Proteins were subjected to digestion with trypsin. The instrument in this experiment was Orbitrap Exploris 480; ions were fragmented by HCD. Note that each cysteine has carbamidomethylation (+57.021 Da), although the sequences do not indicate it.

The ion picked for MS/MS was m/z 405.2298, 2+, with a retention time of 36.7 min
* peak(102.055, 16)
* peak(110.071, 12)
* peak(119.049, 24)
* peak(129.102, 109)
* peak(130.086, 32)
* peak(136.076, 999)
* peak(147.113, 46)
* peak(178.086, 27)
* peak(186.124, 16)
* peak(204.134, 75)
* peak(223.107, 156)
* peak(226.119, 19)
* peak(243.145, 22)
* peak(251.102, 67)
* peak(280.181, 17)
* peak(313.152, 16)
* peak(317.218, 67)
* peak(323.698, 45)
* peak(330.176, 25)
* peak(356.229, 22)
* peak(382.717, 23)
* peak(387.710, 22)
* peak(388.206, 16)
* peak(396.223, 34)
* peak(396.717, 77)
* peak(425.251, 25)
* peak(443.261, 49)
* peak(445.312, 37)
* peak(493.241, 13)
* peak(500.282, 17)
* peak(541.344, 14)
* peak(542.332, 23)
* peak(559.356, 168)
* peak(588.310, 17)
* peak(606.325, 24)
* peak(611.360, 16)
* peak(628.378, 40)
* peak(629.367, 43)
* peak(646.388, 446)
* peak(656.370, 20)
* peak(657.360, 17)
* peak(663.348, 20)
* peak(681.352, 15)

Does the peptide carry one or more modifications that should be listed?
No, none to report.

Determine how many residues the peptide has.
Residues: 7.

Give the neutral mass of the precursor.
(m/z − 1.00728) × 2 = 808.445 Da.

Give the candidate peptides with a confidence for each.
YSNKLGK - high, 99%

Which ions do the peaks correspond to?
ion	m/z
immonium Y	136.08
y6	646.39
y5	559.36
a2	223.11
y1-H2O	129.10
parent-NH3^2	396.72
y2	204.13
b2	251.10
y3	317.22
int. SNKL	443.26
y1	147.11
y6^2	323.70
y6-NH3	629.37
y6-H2O	628.38
y4	445.31
parent-H2O^2	396.22
y1-NH3	130.09
int. SNK	330.18
b5	606.33
y5-NH3	542.33
int. NKL	356.23
int. NK	243.15
b6	663.35
b5-H2O	588.31
y5^2	280.18
y2-H2O	186.12
b4	493.24

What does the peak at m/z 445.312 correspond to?
The peak at m/z 445.312 belongs to y4, i.e. the last 4 residues (KLGK), charge 1+.

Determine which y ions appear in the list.
y1, y2, y3, y4, y5 and y6.

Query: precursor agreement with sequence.
theoretical_mz=405.2294; error=+0.9 ppm.